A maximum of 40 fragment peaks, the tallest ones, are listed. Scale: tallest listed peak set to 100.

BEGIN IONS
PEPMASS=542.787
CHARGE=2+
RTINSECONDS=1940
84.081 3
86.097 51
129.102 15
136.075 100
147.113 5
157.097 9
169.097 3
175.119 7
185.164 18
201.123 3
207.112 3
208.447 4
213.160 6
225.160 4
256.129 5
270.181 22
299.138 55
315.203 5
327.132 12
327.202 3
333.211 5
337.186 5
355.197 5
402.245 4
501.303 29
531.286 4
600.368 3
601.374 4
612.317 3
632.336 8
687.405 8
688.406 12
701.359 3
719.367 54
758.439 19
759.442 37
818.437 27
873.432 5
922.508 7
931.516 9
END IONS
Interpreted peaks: y1 at 147.11, y3 at 333.21, y5 at 501.30, y6 at 600.37, y7 at 687.41, y8 at 758.44, b2 at 327.13, y1-H2O at 129.10, y3-H2O at 315.20, a2 at 299.14, int(PA) at 169.10, int(PAS) at 256.13, int(ASVP) at 355.20, imm K-NH3 at 84.08, imm Y at 136.08
Best candidate: YYASVPASVK (very strong, 99%)
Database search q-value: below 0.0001; From protein: Aminomethyltransferase (gcvT, A0A9R0U761); Location: 169-178; Taxon: Amycolatopsis mediterranei; Neutral mass: 1083.559 Da; Stretches of unproven order: P6-A7, S8-V9

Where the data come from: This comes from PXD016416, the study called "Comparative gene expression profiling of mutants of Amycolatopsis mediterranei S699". Organism: Amycolatopsis mediterranei S699. Recorded for this sample: material: cells. Proteins were proteolysed with trypsin. Source instrument: Q Exactive.